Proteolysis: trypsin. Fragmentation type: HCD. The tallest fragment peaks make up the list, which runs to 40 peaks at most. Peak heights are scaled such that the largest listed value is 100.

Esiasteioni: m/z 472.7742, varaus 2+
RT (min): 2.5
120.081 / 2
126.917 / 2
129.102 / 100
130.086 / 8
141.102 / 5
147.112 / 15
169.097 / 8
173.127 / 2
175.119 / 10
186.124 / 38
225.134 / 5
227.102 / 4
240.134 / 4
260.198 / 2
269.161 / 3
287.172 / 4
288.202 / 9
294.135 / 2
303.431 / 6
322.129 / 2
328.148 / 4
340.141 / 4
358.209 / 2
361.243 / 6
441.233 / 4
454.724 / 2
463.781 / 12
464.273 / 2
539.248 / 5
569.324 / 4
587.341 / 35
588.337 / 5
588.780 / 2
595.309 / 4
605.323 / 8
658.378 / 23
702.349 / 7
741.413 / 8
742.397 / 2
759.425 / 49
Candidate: GKTAPETLK - 0.99
PTMs: none
Molecular formula: C41H73N11O14
Calculated monoisotopic mass: 943.5338 Da
Precursor error: +0.0 ppm
Matched intensity: 76%
Backbone bonds with an ion: 6 of 8
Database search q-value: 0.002
Ions assigned: y1 at 147.11; y2 at 260.20; y3 at 361.24; y5 at 587.34; y6 at 658.38; y7 at 759.43; b2 at 186.12; b3 at 287.17; b4 at 358.21; y1-H2O at 129.10; y1-NH3 at 130.09; y5-H2O at 569.32; y7-H2O at 741.41; y7-NH3 at 742.40; b2-NH3 at 169.10; b3-H2O at 269.16; int. PE at 227.10; int. PET at 328.15; int. PETL at 441.23